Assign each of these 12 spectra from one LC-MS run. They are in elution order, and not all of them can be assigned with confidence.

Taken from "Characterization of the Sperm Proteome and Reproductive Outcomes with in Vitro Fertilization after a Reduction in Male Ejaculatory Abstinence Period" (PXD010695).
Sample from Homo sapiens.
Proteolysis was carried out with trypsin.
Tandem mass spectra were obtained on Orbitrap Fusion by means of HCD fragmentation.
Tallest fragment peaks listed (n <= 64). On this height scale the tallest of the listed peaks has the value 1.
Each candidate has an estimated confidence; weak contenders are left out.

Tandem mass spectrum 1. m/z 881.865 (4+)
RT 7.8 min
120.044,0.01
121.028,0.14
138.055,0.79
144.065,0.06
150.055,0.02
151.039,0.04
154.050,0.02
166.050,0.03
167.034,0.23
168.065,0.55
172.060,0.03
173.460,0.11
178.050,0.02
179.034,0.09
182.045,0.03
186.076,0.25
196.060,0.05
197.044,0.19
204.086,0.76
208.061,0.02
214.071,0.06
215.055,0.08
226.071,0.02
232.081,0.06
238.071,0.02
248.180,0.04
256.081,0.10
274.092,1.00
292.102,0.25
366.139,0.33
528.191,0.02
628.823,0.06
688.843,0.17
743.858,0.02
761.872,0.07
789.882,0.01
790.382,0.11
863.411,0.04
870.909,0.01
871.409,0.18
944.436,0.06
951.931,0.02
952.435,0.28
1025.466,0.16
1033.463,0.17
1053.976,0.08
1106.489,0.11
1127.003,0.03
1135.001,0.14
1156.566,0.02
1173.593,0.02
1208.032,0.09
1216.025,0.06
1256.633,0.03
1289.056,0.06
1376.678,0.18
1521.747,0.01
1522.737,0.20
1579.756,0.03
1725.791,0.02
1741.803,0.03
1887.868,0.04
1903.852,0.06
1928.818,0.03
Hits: no confident match
Observed mass: 3523.431 Da

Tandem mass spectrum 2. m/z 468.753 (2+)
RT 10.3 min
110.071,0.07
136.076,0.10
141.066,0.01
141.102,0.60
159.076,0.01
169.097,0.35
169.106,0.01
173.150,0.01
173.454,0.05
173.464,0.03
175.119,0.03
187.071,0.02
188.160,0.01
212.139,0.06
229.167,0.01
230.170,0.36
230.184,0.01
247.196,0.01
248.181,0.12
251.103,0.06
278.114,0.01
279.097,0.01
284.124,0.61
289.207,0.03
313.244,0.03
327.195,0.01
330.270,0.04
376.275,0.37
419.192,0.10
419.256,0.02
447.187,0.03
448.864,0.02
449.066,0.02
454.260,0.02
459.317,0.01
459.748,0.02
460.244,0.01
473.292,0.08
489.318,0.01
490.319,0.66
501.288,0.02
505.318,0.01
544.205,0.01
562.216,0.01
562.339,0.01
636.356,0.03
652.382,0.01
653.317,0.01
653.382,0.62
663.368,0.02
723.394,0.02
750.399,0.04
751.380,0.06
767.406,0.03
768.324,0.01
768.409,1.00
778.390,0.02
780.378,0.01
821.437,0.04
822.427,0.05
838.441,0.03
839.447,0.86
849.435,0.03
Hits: unknown
Observed mass: 935.491 Da

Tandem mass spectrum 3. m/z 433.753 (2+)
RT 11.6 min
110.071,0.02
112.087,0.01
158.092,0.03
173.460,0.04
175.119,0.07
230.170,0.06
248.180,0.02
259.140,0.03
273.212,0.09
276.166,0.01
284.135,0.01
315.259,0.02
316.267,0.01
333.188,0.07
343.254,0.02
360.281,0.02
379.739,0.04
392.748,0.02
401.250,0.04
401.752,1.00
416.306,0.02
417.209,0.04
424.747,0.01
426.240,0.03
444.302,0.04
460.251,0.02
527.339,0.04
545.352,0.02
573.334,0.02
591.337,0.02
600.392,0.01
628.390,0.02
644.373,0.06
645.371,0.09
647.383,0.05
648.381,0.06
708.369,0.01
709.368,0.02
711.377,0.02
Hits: no confident match
Observed mass: 865.491 Da

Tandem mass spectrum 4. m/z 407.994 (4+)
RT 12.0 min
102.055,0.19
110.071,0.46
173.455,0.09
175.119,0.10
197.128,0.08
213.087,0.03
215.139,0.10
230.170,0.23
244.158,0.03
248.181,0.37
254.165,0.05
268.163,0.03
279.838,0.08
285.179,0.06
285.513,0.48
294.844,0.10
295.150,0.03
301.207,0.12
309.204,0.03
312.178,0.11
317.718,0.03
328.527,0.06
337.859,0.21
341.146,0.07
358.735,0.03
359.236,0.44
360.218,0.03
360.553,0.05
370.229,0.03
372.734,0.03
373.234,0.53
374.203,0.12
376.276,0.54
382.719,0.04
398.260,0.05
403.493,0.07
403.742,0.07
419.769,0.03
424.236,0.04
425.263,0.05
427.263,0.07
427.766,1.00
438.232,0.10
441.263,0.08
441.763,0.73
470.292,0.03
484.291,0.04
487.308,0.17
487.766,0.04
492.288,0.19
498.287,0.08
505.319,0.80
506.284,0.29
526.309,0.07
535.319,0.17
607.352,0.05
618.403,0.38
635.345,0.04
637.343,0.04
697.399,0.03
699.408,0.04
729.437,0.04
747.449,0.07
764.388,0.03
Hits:
- [TMT6plex]-EHM[Oxidation]RLVLEK[TMT6plex], 40%
Observed mass: 1627.947 Da
Peaks accounted for: {"y2+": 505.319, "y1+": 376.276, "imm. H": 110.071, "y4++": 359.236, "y3+": 618.403, "b6++": 506.284, "intact tag": 230.170, "b6+++": 337.859, "imm. E": 102.055, "y2-H2O+": 487.308, "prec-H2O++++": 403.493, "prec-NH3++++": 403.742, "y2-H2O++": 244.158}

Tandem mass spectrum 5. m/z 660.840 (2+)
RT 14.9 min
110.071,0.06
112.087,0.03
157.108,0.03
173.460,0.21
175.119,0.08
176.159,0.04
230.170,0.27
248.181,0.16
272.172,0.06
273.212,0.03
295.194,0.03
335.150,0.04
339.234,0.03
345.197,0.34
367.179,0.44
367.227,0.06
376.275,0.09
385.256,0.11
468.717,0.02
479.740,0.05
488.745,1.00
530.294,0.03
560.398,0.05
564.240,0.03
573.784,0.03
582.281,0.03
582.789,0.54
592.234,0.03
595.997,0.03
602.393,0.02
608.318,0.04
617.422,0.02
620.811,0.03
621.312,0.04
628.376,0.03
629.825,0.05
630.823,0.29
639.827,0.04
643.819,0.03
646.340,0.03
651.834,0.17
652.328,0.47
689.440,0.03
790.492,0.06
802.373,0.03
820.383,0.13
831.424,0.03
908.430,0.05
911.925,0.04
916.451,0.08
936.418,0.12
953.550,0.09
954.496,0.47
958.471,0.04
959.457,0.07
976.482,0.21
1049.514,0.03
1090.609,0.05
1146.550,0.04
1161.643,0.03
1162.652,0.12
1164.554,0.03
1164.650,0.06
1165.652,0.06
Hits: unidentified
Observed mass: 1319.665 Da

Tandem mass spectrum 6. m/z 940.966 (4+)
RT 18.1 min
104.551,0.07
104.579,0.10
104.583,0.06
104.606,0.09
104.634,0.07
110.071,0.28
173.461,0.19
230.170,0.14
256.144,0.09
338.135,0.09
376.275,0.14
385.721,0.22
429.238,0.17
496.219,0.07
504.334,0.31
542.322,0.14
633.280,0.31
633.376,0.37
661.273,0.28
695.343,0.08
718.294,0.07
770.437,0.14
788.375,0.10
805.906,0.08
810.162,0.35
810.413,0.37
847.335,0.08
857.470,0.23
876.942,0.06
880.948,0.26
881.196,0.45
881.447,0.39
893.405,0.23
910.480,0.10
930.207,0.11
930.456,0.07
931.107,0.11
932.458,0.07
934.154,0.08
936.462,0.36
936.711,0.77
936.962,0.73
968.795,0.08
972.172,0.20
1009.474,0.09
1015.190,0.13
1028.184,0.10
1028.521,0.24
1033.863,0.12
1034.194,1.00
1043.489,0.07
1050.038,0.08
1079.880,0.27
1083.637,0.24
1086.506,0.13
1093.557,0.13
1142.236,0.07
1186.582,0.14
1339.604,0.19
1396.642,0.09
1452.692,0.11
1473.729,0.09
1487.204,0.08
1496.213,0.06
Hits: no reliable match
Observed mass: 3759.835 Da

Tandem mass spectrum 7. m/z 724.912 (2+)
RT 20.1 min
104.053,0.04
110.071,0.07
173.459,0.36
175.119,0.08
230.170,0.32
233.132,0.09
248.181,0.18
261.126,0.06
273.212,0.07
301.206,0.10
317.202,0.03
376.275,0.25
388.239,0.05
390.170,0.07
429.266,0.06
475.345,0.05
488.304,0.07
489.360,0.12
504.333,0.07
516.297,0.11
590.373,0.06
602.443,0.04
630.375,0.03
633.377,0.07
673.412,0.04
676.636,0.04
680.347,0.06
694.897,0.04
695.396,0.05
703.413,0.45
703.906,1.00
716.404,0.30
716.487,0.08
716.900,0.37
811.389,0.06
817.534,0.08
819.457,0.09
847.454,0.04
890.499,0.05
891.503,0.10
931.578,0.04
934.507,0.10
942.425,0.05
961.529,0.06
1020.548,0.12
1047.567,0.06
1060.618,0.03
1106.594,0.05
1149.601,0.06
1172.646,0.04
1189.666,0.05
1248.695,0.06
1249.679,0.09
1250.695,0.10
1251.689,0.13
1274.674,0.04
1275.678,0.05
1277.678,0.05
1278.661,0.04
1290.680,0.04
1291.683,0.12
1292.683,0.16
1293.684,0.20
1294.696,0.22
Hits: none found
Observed mass: 1447.809 Da

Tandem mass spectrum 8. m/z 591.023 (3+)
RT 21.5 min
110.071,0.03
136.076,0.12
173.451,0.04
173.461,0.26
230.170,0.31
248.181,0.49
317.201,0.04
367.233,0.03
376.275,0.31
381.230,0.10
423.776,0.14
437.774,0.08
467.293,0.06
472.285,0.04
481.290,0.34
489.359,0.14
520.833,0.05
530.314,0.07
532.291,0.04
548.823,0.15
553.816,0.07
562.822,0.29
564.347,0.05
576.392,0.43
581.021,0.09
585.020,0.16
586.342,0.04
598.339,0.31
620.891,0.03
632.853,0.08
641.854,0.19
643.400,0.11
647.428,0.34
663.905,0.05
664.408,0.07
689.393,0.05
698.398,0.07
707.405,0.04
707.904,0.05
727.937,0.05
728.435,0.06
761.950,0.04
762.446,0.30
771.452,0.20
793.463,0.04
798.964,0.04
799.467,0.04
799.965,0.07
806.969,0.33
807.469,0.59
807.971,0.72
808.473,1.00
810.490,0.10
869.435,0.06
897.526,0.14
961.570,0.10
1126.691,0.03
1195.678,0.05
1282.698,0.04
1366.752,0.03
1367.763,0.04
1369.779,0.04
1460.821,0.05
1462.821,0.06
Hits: unidentified
Observed mass: 1770.047 Da

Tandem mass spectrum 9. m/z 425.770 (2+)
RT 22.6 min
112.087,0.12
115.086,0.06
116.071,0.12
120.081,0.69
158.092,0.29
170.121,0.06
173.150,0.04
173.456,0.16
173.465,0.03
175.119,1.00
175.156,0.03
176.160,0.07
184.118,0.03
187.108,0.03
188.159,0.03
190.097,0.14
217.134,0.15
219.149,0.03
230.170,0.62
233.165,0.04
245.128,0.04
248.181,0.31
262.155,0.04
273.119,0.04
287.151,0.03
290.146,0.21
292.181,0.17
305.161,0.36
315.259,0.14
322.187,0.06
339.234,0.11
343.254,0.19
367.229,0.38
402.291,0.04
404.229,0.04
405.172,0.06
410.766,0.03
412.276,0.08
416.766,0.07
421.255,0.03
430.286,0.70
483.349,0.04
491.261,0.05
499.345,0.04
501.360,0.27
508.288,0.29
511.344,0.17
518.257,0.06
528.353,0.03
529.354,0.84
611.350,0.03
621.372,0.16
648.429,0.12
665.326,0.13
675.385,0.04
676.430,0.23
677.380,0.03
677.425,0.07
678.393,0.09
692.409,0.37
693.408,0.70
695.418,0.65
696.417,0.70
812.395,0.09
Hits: unidentified
Observed mass: 849.525 Da

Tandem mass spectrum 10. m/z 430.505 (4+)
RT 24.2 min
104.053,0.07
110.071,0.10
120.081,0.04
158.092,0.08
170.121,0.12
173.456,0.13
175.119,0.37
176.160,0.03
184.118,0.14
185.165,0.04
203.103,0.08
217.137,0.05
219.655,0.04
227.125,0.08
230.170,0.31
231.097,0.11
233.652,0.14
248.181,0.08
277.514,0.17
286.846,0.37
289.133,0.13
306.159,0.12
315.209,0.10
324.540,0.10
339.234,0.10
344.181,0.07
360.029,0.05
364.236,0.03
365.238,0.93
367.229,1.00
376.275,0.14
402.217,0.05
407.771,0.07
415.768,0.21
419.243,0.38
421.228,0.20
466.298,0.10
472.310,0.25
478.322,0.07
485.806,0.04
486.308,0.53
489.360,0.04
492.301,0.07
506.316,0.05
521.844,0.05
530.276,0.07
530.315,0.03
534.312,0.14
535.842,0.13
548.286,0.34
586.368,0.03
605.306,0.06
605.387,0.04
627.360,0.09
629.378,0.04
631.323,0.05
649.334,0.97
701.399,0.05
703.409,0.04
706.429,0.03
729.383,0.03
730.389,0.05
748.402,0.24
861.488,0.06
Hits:
- [TMT6plex]-HVC[Carbamidomethyl]K[TMT6plex]IC[Carbamidomethyl]SK[TMT6plex], 50%
Observed mass: 1717.991 Da
Peaks accounted for: {"b1+": 367.229, "intact tag": 230.170, "b1++": 184.118, "y1+": 376.275, "b2++": 233.652, "b2+": 466.298, "imm. H": 110.071, "a1+": 339.234, "y6++": 627.360, "b4++": 492.301}

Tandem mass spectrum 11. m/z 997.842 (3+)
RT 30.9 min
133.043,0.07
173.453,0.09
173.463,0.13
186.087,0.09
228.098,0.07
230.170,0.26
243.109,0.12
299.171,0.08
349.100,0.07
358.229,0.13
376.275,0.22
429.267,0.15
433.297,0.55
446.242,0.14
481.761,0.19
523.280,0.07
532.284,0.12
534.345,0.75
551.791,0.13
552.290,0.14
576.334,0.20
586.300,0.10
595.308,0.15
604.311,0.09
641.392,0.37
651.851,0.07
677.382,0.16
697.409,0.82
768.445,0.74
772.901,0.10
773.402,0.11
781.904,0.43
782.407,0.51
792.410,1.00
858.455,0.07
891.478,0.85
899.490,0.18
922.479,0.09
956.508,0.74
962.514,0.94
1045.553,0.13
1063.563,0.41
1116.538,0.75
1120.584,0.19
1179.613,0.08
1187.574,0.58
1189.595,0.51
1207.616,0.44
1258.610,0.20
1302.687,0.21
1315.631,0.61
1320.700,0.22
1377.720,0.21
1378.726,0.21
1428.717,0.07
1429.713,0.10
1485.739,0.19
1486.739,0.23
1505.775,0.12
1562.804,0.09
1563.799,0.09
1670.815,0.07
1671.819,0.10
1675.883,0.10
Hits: unknown
Observed mass: 2990.504 Da

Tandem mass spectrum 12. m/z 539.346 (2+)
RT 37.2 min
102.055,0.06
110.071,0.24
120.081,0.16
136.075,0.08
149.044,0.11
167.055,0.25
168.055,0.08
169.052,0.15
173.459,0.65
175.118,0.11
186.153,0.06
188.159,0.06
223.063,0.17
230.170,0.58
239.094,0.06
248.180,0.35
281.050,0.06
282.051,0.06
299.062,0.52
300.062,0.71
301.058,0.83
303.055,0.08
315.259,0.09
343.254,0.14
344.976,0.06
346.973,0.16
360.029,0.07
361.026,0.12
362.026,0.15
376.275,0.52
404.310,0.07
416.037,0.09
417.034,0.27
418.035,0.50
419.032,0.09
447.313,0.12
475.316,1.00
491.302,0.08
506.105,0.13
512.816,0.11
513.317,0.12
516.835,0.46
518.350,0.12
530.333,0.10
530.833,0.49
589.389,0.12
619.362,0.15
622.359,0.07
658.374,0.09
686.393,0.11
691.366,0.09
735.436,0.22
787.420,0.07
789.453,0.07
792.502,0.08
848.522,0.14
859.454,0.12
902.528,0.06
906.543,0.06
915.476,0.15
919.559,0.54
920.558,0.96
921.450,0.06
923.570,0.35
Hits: no confident match
Observed mass: 1076.677 Da